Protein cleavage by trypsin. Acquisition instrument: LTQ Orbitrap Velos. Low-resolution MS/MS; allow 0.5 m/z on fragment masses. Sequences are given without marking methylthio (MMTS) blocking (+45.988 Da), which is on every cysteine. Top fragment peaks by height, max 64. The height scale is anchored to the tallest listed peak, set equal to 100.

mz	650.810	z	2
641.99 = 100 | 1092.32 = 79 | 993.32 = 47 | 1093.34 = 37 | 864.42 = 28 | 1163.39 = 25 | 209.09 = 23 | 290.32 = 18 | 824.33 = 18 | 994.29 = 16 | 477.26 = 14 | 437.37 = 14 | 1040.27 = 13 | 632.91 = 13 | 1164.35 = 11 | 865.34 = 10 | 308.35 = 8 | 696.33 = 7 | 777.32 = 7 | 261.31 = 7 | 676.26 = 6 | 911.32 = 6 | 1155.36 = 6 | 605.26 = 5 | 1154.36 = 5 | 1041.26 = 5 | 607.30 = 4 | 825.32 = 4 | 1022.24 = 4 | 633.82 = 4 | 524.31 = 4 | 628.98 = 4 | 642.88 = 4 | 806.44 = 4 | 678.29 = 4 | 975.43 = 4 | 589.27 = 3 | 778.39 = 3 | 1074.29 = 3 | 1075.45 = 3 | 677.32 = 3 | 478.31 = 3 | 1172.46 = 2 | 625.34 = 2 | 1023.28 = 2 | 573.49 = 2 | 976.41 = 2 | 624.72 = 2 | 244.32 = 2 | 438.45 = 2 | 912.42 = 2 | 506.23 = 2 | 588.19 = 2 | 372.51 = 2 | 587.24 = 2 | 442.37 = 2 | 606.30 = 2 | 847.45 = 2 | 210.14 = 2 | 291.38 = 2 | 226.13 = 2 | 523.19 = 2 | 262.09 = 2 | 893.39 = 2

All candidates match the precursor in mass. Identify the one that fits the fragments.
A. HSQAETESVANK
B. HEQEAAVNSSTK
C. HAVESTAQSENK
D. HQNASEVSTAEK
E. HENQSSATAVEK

Choice C (HAVESTAQSENK). Count the b and y ions that match: 4 for A, 4 for B, 19 for C, 3 for D and 2 for E.

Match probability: 99%
Annotated peaks: 209.09 (b_2), 261.31 (y_2), 290.32 (b_3-H2O), 308.35 (b_3), 437.37 (b_4), 438.45 (b_4 M+1), 477.26 (y_4), 478.31 (y_4 M+1), 524.31 (b_5), 605.26 (y_5), 606.30 (y_5 M+1), 607.30 (b_6-H2O), 625.34 (b_6), 641.99 (p-H2O(2+)), 676.26 (y_6), 677.32 (y_6 M+1), 678.29 (b_7-H2O), 696.33 (b_7), 777.32 (y_7), 778.39 (y_7 M+1), 806.44 (b_8-H2O), 824.33 (b_8), 825.32 (b_8 M+1), 864.42 (y_8), 865.34 (y_8 M+1), 911.32 (b_9), 912.42 (b_9 M+1), 975.43 (y_9-H2O), 993.32 (y_9), 994.29 (y_9 M+1), 1040.27 (b_10), 1041.26 (b_10 M+1), 1092.32 (y_10), 1093.34 (y_10 M+1), 1154.36 (b_11), 1163.39 (y_11), 1164.35 (y_11 M+1)